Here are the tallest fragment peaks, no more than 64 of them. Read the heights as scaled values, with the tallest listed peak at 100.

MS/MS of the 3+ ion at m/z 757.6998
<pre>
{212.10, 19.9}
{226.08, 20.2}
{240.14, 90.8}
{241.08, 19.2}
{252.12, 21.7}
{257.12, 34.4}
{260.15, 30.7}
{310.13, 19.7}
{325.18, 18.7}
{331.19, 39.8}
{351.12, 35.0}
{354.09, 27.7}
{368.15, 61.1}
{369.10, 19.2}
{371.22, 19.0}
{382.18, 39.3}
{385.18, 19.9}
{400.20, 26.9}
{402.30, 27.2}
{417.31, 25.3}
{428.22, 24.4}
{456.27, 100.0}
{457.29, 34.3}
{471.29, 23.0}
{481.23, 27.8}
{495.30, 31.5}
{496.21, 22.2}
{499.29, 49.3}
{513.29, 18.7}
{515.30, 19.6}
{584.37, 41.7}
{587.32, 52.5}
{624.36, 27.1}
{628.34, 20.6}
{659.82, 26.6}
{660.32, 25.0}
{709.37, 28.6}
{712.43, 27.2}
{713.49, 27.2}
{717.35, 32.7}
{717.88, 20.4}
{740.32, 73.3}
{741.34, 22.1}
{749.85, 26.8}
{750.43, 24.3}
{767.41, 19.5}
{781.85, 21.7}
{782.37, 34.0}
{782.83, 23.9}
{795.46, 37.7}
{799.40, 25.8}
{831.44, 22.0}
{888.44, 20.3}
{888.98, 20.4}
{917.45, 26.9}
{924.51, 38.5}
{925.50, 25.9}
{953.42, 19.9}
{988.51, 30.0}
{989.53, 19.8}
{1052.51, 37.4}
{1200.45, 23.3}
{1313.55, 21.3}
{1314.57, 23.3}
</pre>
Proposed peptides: {"[-17.0265]-QQQQNVEDAMKEM[+15.9949]QKPLAR": "80%", "[-17.0265]-QQQQNVEDAM[+15.9949]KEMQKPLAR": "15%"}
These differ only in where the modification sits.
Neutral mass: 2270.078 Da
Ion assignments (first sequence):
456.27 y4
240.14 b2
368.15 b3
584.37 y5
351.12 b3-NH3
457.29 y4 isotope
782.37 y13++
717.35 y12++
988.51 y8
709.37 b6
712.43 y6
624.36 y10++
659.82 y11++
831.44 y14++
888.44 y15++
953.42 b8
212.10 a2
989.53 y8 isotope
369.10 b3 isotope

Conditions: The material is from Homo sapiens. Enzymatic digestion was performed using trypsin. MS/MS on LTQ Orbitrap, fragmentation by HCD. Expect fragment mass errors of up to 0.5 m/z.